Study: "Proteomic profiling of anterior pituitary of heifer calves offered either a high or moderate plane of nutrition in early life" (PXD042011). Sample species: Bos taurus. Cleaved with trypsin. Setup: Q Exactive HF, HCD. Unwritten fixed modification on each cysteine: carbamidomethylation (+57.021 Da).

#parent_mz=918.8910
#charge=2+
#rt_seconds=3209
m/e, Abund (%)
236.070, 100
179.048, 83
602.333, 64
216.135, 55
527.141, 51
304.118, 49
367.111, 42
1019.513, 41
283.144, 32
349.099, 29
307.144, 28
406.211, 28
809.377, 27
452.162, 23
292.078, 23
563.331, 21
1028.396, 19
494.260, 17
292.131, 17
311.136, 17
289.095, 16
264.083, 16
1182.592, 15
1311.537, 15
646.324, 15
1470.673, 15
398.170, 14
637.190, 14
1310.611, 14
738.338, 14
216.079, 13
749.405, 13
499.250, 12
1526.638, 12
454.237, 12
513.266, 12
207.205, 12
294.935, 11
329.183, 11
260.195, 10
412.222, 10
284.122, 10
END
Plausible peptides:
1. YFSKPDAPIYQCMGC, 99%
Calculated mass: 1835.7681 Da | Share of listed intensity explained: 67% | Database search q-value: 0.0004 | Protein match: Glycoprotein hormones alpha chain (CGA, P01217) | Organism: Bos taurus | Cleavage: one end was not made by the enzyme | Residues whose order the peaks leave open: Y1-F2, P5-D6, P8-I9
Assignments: y1 at 179.048, y2 at 236.070, y3 at 367.111, y4 at 527.141, y8 at 1028.396, y11 at 1311.537, y13 at 1526.638, b2 at 311.136, b3 at 398.170, b6 at 738.338, b7 at 809.377, b9 at 1019.513, b10 at 1182.592, b12 at 1470.673, y3-H2O at 349.099, a2 at 283.144, SK internal at 216.135, CM-CO internal at 264.083, PDA internal at 284.122, QC internal at 289.095, CM internal at 292.078, YQ internal at 292.131, YQC internal at 452.162, PDAPI internal at 494.260